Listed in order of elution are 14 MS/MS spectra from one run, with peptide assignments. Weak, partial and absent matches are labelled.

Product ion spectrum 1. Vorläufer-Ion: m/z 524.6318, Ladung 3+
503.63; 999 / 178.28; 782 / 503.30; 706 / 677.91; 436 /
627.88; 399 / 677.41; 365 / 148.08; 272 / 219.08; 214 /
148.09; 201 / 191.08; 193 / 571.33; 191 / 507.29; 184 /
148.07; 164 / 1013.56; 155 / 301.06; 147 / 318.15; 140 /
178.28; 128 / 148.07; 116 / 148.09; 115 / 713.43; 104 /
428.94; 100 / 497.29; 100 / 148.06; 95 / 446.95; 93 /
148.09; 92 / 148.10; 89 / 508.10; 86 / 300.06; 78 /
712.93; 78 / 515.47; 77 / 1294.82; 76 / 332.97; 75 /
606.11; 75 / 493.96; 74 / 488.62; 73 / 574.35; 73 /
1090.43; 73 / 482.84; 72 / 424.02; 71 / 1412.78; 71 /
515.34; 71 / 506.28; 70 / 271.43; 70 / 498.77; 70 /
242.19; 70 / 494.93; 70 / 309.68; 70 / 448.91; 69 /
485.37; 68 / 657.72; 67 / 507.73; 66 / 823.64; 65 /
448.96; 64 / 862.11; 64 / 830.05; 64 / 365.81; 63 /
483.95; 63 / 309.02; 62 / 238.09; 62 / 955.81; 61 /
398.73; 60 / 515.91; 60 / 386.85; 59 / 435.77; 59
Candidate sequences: {"M(+15.99)AVIKPQVDSIQVK": 0.90}
Formula: C69H122N18O21S | From protein: Membrane protein insertase MisCB (misCB, P54544) | Species: Bacillus subtilis | Order not shown by the fragments: P6-D9, S10-K14
Interpreted peaks: 574.35 [y5] | 1013.56 [y9] | 507.29 [y9++] | 571.33 [y10++] | 627.88 [y11++] | 677.41 [y12++] | 712.93 [y13++] | 219.08 [b2] | 318.15 [b3] | 498.77 [y9-NH3++] | 191.08 [a2] | 503.30 [parent-CH4SO+++] | 503.63 [parent-CH4SO+++ 13C] | 677.91 [y12++ 13C] | 713.43 [y13++ 13C]

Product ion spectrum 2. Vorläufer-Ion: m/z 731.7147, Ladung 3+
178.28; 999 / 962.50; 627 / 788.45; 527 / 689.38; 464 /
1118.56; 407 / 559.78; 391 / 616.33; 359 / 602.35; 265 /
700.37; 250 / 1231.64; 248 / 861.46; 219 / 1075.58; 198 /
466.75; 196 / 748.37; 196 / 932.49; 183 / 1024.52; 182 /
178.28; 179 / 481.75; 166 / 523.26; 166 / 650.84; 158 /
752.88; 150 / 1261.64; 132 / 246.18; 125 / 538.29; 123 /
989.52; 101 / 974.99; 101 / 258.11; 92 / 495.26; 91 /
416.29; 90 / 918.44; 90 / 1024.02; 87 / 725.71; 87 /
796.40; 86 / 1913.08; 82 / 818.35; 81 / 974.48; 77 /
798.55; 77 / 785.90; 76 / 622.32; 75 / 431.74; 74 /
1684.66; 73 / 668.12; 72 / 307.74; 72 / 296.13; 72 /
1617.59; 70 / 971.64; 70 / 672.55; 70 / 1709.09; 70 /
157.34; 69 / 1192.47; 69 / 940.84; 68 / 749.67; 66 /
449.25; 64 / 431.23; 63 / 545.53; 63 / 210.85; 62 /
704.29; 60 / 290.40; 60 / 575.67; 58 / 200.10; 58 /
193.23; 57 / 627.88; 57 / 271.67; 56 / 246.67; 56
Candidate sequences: {"TGHVQPAGIAGELC[+71.0371]VSGEGLVK": 0.90}
From protein: Surfactin synthase subunit 1 (srfAA, P27206) | Species: Bacillus subtilis
Interpreted peaks: 246.18 [y2] | 416.29 [y4] | 602.35 [y6] | 689.38 [y7] | 788.45 [y8] | 962.50 [y9] | 481.75 [y9++] | 1075.58 [y10] | 538.29 [y10++] | 1261.64 [y12] | 523.26 [b5] | 748.37 [b8] | 861.46 [b9] | 431.23 [b9++] | 932.49 [b10] | 466.75 [b10++] | 989.52 [b11] | 495.26 [b11++] | 1118.56 [b12] | 559.78 [b12++] | 1231.64 [b13] | 616.33 [b13++] | 752.88 [b15++] | 796.40 [b16++] | 974.48 [b20++] | 1024.02 [b21++] | 622.32 [y12-H2O++] | 725.71 [parent-H2O+++] | 258.11 [internal AGE] | 974.99 [b20++ 13C] | 1024.52 [b21++ 13C]

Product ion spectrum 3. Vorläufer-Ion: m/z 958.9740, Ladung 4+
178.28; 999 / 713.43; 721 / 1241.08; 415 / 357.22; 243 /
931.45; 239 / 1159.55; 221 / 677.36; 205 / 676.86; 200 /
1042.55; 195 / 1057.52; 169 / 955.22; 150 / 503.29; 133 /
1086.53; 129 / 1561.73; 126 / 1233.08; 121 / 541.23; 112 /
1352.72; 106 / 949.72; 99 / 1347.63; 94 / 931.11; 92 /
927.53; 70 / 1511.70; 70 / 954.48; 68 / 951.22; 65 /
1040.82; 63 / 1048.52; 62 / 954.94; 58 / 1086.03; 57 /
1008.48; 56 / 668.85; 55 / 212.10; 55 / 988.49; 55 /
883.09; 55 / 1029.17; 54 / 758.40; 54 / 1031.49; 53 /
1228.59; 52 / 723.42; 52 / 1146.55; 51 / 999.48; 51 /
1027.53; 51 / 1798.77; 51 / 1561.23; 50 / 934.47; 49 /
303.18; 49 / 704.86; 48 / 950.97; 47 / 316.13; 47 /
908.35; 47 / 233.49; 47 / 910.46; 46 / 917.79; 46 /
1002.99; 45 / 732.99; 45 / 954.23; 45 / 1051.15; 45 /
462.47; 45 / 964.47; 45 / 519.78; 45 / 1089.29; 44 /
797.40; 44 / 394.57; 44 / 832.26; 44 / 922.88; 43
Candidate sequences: {"EAEERLEQYDVIIHTTSVGM(+15.99)YPNVDDVPLSLQR": 0.90}
Formula: C166H262N44O58S | From protein: Shikimate dehydrogenase (NADP(+)) (aroE, P54374) | Species: Bacillus subtilis | Order not shown by the fragments: E1-T16, S17-V18, P22-V24, D26-V27, P28-L29, S30-L31, Q32-R33
Interpreted peaks: 303.18 [y2] | 503.29 [y4] | 713.43 [y6] | 357.22 [y6++] | 927.53 [y8] | 1042.55 [y9] | 1352.72 [y12] | 676.86 [y12++] | 758.40 [y13++] | 964.47 [b16++] | 1057.52 [b18++] | 1086.03 [b19++] | 1159.55 [b20++] | 1241.08 [b21++] | 931.11 [b24+++] | 1040.82 [b27+++] | 999.48 [b17-NH3++] | 1048.52 [b18-H2O++] | 954.48 [parent-H2O++++] | 212.10 [internal PN] | 541.23 [internal PNVDD] | 677.36 [y12++ 13C] | 931.45 [b24+++ 13C] | 1086.53 [b19++ 13C]

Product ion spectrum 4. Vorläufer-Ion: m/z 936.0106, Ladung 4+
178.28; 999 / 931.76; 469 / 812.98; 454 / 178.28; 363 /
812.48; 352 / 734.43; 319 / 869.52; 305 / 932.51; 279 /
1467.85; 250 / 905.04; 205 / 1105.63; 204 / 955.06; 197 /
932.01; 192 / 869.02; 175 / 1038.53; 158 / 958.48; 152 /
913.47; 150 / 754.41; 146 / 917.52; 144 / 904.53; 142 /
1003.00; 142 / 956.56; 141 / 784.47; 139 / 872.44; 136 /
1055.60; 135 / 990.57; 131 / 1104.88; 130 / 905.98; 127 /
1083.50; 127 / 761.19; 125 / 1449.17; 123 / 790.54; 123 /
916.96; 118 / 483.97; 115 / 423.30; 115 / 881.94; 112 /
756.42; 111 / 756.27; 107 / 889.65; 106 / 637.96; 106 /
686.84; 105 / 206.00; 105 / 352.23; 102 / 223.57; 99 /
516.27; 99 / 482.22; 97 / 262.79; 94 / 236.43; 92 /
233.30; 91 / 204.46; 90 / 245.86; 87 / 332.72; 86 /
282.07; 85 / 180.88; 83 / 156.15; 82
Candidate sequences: {"ITDC[+71.0371]M[+15.9949]ITKPGGITLTEATAIGVPVILYKPVPGQEK": 0.60}
Interpreted peaks: 754.41 [y7] | 1467.85 [y13] | 734.43 [y13++] | 812.48 [y15++] | 869.02 [y16++] | 904.53 [y17++] | 955.06 [y18++] | 990.57 [y19++] | 1105.63 [y21++] | 916.96 [b17++] | 1003.00 [b19++] | 872.44 [b16-H2O++] | 958.48 [b18-H2O++] | 931.76 [parent-NH3++++] | 423.30 [internal PVIL] | 812.98 [y15++ 13C] | 869.52 [y16++ 13C] | 905.04 [y17++ 13C] | 932.01 [parent-NH3++++ 13C]

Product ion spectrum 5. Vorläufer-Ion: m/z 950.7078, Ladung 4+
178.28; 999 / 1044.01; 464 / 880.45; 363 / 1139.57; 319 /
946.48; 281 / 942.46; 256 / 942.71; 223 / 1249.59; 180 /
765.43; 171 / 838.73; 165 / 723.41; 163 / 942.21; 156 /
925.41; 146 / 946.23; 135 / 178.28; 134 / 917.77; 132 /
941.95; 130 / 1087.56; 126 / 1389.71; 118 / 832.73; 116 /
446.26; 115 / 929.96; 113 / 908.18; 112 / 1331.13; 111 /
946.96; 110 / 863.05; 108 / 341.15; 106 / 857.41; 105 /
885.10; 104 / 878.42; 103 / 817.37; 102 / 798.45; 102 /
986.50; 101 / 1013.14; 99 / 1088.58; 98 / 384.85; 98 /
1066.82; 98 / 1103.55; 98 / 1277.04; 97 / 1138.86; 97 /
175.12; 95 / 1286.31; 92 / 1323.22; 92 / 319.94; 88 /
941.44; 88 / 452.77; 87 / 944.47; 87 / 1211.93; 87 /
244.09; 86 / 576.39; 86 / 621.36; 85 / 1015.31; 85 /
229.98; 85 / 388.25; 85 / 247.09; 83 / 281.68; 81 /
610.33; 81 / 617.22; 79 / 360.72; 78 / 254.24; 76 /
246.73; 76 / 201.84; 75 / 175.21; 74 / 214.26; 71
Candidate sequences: {"ITEQEM(+15.99)EGVPHHLIDILDPQDSFSTADYQSLVR": 0.90}
Formula: C165H255N43O58S | From protein: tRNA dimethylallyltransferase (miaA, O31795) | Species: Bacillus subtilis | Order not shown by the fragments: I1-I16, P19-S22, S24-A26, Q29-V32
Interpreted peaks: 175.12 [y1] | 765.43 [y6] | 880.45 [y7] | 1139.57 [y10] | 857.41 [y15++] | 929.96 [b16++] | 986.50 [b17++] | 1044.01 [b18++] | 838.73 [b22+++] | 1331.13 [b23++] | 1066.82 [b28+++] | 341.15 [internal DPQ]

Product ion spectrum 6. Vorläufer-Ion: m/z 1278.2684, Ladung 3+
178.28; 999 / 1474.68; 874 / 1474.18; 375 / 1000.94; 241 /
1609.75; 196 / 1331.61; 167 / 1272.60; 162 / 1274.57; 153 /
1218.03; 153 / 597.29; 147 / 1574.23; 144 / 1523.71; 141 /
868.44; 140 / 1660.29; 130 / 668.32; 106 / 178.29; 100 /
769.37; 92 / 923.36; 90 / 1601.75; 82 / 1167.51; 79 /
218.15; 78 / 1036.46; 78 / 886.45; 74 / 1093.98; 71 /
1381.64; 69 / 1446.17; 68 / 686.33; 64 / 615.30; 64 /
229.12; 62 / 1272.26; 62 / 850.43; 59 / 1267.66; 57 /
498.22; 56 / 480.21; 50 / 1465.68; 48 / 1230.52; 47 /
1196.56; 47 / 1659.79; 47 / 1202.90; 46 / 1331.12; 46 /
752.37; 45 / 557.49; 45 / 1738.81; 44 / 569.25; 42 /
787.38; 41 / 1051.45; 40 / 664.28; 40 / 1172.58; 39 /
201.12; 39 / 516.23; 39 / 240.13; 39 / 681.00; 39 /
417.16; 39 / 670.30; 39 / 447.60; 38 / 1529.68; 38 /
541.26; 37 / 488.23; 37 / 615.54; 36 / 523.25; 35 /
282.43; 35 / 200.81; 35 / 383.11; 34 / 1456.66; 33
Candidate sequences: {"VEEGTVATVGQTIITFDAPGYEDLQFKGSDESDDAK": 0.99}
Formula: C166H254N40O64 | From protein: Dihydrolipoyllysine-residue acetyltransferase component of pyruvate dehydrogenase complex (pdhC, P21883) | Species: Bacillus subtilis | Order not shown by the fragments: V1-E2, E3-T5, G10-Q11, P19-F26, G28-D30, E31-D34, A35-K36
Interpreted peaks: 218.15 [y2] | 664.28 [y6] | 923.36 [y9] | 1051.45 [y10] | 1000.94 [y18++] | 1036.46 [y19++] | 1093.98 [y20++] | 1167.51 [y21++] | 1218.03 [y22++] | 1274.57 [y23++] | 1331.12 [y24++] | 1381.64 [y25++] | 1474.18 [y27++] | 1523.71 [y28++] | 1574.23 [y29++] | 1609.75 [y30++] | 229.12 [b2] | 516.23 [b5] | 615.30 [b6] | 686.33 [b7] | 787.38 [b8] | 886.45 [b9] | 1172.58 [b12] | 498.22 [b5-H2O] | 597.29 [b6-H2O] | 668.32 [b7-H2O] | 769.37 [b8-H2O] | 868.44 [b9-H2O] | 1267.66 [b13-H2O] | 201.12 [a2] | 488.23 [a5] | 1272.26 [parent-H2O+++] | 1272.60 [parent-NH3+++] | 417.16 [internal EEGT] | 1474.68 [y27++ 13C]

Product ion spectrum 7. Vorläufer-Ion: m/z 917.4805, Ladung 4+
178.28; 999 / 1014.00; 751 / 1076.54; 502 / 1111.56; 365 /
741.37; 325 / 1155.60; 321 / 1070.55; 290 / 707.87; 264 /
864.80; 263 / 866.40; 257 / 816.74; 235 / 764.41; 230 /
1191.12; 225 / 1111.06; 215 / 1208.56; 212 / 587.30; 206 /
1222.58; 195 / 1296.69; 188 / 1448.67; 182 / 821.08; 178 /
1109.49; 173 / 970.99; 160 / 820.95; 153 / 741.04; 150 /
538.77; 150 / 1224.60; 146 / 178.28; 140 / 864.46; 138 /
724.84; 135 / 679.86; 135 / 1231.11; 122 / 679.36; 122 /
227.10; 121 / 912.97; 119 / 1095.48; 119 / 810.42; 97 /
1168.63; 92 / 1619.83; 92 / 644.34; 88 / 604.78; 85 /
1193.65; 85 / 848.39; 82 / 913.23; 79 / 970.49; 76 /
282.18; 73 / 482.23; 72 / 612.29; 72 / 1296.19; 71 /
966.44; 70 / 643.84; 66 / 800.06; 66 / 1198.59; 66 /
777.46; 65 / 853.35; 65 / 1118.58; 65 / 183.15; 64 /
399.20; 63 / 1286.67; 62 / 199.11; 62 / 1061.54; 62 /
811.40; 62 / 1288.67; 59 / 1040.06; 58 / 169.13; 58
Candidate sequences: {"NGEELHSVPLPIAGLLSDQSAEQVNQSLLTLHEK": 0.90}
Formula: C159H260N44O55 | From protein: Adenine deaminase (ade, A0AAP2PY92) | Species: Bacillus subtilis | Order not shown by the fragments: N1-V8, Q19-K34
Interpreted peaks: 912.97 [y16++] | 970.49 [y17++] | 1014.00 [y18++] | 1070.55 [y19++] | 1155.60 [y21++] | 1191.12 [y22++] | 1296.19 [y24++] | 866.40 [b8] | 482.23 [b9++] | 1076.54 [b10] | 538.77 [b10++] | 587.30 [b11++] | 1286.67 [b12] | 643.84 [b12++] | 679.36 [b13++] | 707.87 [b14++] | 764.41 [b15++] | 820.95 [b16++] | 1061.54 [y19-H2O++] | 1118.58 [y20-NH3++] | 848.39 [b8-H2O] | 913.23 [parent-NH3++++] | 282.18 [internal PIA] | 644.34 [b12++ 13C] | 679.86 [b13++ 13C] | 970.99 [y17++ 13C] | 1296.69 [y24++ 13C]

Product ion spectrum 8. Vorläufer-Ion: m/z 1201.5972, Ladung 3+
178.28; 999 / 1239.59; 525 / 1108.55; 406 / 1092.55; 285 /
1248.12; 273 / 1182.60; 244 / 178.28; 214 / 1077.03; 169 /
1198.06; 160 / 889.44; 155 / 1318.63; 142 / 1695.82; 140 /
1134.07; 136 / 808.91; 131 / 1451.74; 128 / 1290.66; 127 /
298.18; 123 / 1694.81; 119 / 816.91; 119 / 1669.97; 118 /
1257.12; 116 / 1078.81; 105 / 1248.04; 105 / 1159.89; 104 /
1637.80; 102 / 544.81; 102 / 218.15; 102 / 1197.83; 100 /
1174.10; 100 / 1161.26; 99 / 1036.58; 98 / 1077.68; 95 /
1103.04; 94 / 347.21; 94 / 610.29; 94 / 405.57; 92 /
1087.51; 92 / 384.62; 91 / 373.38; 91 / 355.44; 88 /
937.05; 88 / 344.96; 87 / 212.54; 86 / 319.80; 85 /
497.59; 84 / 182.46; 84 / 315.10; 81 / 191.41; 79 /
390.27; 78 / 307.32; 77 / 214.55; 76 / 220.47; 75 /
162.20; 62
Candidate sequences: {"AARPMM(+15.99)TEGGSIVTLTYLGGELVMPNYNVM(+15.99)GVAK": 0.30, "AARPM(+15.99)MTEGGSIVTLTYLGGELVMPNYNVM(+15.99)GVAK": 0.25}
Interpreted peaks (best match): 218.15 [y2] | 1108.55 [y10] | 1239.59 [y11] | 1451.74 [y13] | 1637.80 [y15] | 1694.81 [y16] | 816.91 [b16++] | 1182.60 [b23++] | 1248.12 [b24++] | 889.44 [b17-H2O++] | 1174.10 [b23-NH3++] | 1695.82 [y16 13C]

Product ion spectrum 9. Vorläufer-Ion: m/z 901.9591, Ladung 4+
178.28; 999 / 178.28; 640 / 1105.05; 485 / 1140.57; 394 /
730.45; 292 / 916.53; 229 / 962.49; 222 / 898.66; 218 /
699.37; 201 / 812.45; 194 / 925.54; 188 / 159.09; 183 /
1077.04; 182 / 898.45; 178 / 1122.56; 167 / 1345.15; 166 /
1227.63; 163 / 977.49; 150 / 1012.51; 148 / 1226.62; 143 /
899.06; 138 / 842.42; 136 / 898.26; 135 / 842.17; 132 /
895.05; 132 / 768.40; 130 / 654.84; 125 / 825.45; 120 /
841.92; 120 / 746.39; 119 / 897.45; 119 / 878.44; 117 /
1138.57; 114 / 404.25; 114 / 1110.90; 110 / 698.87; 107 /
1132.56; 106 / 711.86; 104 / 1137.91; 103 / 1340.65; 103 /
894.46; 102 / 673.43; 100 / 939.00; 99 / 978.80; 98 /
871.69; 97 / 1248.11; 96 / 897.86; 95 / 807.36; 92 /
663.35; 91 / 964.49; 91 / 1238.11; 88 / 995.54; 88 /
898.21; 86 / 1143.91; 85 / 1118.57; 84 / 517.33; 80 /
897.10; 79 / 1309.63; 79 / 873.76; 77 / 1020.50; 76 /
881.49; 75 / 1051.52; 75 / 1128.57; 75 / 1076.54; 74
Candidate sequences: {"KDENVLLIGEDVAGGAAVDHLQDDEAWGGVLGITK": 0.90}
Formula: C157H250N42O55 | From protein: Acetoin:2,6-dichlorophenolindophenol oxidoreductase subunit beta (acoB, A0AAP2LWZ9) | Species: Bacillus subtilis | Order not shown by the fragments: K1-L6, G9-D11, G15-A16, A17-D24, E25-K35
Interpreted peaks: 1012.51 [y19++] | 1076.54 [y21++] | 1105.05 [y22++] | 1140.57 [y23++] | 1340.65 [y27++] | 699.37 [b6] | 812.45 [b7] | 925.54 [b8] | 1226.62 [b11] | 663.35 [b12++] | 698.87 [b13++] | 1238.11 [b24++] | 1227.63 [y12-H2O] | 654.84 [b12-NH3++] | 897.45 [parent-H2O++++] | 159.09 [immonium W] | 1077.04 [y21++ 13C]

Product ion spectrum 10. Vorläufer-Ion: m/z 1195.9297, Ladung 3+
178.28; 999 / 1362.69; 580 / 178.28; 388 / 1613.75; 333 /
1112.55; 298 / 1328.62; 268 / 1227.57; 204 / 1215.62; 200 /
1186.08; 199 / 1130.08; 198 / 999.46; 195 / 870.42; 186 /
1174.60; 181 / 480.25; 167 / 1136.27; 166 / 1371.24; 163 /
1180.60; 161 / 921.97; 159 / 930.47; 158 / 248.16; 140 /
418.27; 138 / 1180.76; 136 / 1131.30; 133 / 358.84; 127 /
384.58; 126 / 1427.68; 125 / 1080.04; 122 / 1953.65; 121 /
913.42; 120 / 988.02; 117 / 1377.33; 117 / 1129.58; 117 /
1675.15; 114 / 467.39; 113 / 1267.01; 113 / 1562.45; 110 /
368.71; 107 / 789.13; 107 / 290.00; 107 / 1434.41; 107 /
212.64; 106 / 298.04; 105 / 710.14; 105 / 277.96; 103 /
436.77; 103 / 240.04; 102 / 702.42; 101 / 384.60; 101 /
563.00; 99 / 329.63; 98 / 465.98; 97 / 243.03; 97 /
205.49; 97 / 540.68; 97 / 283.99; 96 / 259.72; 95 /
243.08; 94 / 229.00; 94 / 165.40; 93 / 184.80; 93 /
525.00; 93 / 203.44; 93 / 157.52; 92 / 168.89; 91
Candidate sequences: {"KGDLIETSGTGGVFPEGLTIGEVTDIESDSYGLTK": 0.90}
Formula: C156H249N37O59 | From protein: Cell shape-determining protein MreC (mreC, Q01466) | Species: Bacillus subtilis | Order not shown by the fragments: K1-V13, P15-T19, G21-E22, S28-Y31, G32-L33, T34-K35
Interpreted peaks: 248.16 [y2] | 418.27 [y4] | 870.42 [y8] | 999.46 [y9] | 1112.55 [y10] | 1227.57 [y11] | 1328.62 [y12] | 1427.68 [y13] | 1613.75 [y15] | 1186.08 [y22++] | 1215.62 [b13] | 1362.69 [b14] | 930.47 [b19++] | 1080.04 [b22++] | 1129.58 [b23++] | 1130.08 [b23++ 13C]

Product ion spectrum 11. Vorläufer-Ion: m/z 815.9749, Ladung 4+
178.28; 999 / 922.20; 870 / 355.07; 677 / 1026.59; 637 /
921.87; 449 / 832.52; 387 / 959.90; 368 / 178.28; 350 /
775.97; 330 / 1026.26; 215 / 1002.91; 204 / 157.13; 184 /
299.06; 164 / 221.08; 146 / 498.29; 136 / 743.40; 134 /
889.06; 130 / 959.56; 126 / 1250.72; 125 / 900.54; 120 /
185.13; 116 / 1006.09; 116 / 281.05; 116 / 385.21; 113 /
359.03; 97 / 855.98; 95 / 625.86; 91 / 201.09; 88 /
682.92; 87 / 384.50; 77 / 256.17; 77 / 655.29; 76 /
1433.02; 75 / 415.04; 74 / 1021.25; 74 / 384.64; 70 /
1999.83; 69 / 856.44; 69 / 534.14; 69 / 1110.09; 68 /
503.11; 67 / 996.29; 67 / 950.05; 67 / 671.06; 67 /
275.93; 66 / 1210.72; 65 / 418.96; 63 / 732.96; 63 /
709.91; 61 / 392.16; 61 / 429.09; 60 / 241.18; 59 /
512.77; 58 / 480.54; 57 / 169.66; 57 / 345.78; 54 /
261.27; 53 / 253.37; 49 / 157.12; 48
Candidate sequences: {"ALAELPSREGLLSM(+15.99)LLSVLQAPVRNLALAAK": 0.90}
Formula: C145H254N40O42S | From protein: Large ribosomal subunit protein uL10 (rplJ, P42923) | Species: Bacillus subtilis | Order not shown by the fragments: A1-L2, P6-G10, S13-M14, S17-V18, L19-K31
Interpreted peaks: 682.92 [y13++] | 775.97 [y15++] | 832.52 [y16++] | 889.06 [y17++] | 1006.09 [y19++] | 671.06 [y19+++] | 921.87 [y26+++] | 959.56 [y27+++] | 1026.26 [y29+++] | 185.13 [b2] | 256.17 [b3] | 385.21 [b4] | 498.29 [b5] | 512.77 [b10++] | 1250.72 [b12] | 625.86 [b12++] | 855.98 [b16++] | 157.13 [a2] | 922.20 [y26+++ 13C] | 959.90 [y27+++ 13C] | 1026.59 [y29+++ 13C]

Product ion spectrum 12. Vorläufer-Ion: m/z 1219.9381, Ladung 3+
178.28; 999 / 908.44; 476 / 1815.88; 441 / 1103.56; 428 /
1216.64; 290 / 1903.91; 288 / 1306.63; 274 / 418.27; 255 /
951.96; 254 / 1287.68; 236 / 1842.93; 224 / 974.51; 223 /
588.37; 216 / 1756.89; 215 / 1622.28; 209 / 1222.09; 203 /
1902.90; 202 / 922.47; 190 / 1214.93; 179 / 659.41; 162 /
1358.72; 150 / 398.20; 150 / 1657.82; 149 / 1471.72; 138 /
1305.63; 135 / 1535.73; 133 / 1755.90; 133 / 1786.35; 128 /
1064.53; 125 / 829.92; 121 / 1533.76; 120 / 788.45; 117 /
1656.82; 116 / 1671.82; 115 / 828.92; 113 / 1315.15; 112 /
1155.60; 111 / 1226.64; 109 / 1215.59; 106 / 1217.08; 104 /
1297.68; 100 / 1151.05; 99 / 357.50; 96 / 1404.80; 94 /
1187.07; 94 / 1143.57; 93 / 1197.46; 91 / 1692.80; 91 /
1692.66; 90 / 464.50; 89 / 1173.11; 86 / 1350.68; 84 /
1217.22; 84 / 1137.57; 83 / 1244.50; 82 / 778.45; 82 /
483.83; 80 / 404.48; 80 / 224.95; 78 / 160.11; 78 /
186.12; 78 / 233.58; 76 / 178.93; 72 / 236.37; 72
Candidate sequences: {"GKPDPDIFLTAAAMLDVSPADC[+71.0371]AAIEDAEAGISAIK": 0.90}
From protein: Beta-phosphoglucomutase (yvdM, O06995) | Species: Bacillus subtilis
Interpreted peaks: 418.27 [y4] | 588.37 [y6] | 659.41 [y7] | 788.45 [y8] | 974.51 [y10] | 1103.56 [y11] | 1216.64 [y12] | 1287.68 [y13] | 1358.72 [y14] | 1815.88 [y18] | 908.44 [y18++] | 1902.90 [y19] | 951.96 [y19++] | 186.12 [b2] | 398.20 [b4] | 1155.60 [b11] | 1226.64 [b12] | 1297.68 [b13] | 1656.82 [b16] | 828.92 [b16++] | 1755.90 [b17] | 1842.93 [b18] | 1535.73 [b30++] | 1622.28 [y32-NH3++] | 1657.82 [b16 13C] | 1756.89 [b17 13C] | 1903.91 [y19 13C]

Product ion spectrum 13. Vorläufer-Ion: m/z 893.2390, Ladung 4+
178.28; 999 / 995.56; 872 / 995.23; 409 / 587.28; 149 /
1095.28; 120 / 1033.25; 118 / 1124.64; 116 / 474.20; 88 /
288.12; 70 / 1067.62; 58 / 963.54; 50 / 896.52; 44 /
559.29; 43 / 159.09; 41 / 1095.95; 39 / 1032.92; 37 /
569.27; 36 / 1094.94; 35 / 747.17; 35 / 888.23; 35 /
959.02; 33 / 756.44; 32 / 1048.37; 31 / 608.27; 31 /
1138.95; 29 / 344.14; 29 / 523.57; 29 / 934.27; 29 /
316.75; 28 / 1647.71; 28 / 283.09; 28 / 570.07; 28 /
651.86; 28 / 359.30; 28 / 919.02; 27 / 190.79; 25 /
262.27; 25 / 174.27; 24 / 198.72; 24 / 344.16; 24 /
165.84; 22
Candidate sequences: {"TGEWLPAETLDVIREYFIAIKGPLTTPVGGGIR": 0.60}
Interpreted peaks: 756.44 [y8] | 1067.62 [y11] | 1124.64 [y12] | 995.23 [y28+++] | 1032.92 [y29+++] | 1094.94 [y30+++] | 288.12 [b3] | 474.20 [b4] | 587.28 [b5] | 569.27 [b5-H2O] | 559.29 [a5] | 159.09 [immonium W] | 995.56 [y28+++ 13C] | 1033.25 [y29+++ 13C] | 1095.28 [y30+++ 13C]

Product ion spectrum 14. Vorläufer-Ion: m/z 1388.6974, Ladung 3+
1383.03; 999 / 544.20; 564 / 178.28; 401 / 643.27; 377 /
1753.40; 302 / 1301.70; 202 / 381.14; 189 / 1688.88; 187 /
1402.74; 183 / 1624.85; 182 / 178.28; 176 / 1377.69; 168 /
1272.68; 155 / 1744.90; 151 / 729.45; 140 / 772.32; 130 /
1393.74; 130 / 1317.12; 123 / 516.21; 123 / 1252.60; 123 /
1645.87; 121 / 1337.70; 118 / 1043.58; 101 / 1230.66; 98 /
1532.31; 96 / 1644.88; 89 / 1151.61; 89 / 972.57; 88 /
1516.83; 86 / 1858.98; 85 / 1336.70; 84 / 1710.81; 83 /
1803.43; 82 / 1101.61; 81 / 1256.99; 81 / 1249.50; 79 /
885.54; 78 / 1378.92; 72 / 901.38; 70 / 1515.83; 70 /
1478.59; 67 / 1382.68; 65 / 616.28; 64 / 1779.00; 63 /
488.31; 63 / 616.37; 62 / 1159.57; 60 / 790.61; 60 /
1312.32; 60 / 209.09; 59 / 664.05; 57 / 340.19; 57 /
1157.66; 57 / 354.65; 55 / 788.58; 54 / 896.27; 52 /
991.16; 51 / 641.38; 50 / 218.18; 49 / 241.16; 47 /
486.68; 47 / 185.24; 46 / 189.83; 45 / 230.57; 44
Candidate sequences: {"QPGDYVEQGEYLLELETDKVNVELTAEESGVLQEVLK": 0.90}
Formula: C183H291N43O67 | From protein: Dihydrolipoyllysine-residue succinyltransferase component of 2-oxoglutarate dehydrogenase complex (odhB, P16263) | Species: Bacillus subtilis | Order not shown by the fragments: Q1-L13, E14-V22, G30-V31, E34-K37
Interpreted peaks: 488.31 [y4] | 616.37 [y5] | 729.45 [y6] | 885.54 [y8] | 972.57 [y9] | 1101.61 [y10] | 1230.66 [y11] | 1301.70 [y12] | 1402.74 [y13] | 1515.83 [y14] | 1644.88 [y15] | 1336.70 [y24++] | 209.09 [b2-NH3] | 381.14 [b4-NH3] | 544.20 [b5-NH3] | 643.27 [b6-NH3] | 772.32 [b7-NH3] | 1249.50 [b11-NH3] | 1383.03 [parent-NH3+++] | 1516.83 [y14 13C] | 1645.87 [y15 13C]

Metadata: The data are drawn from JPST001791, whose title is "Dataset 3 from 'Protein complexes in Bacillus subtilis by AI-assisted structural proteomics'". organism=Bacillus subtilis subsp. subtilis str. 168. In-cell crosslinking mass spectrometry with the cleavable crosslinker DSSO was used to map protein-protein interactions in Bacillus subtilis. For this dataset the soluble proteome of crosslinked cells was separated by protein size exclusion chromatography into pools, each digested, with crosslinked peptides enriched and fractionated by cation exchange and peptide size exclusion chromatography before LC-MS; results were used to validate AlphaFold-Multimer models. Sample conditions: strain: 168; material: cells, soluble proteome; treatment: in-cell crosslinking with DSSO; extract: crosslinked peptides enriched by cation exchange and size exclusion chromatography. Proteins were subjected to digestion with trypsin. Source instrument: Orbitrap Fusion Lumos.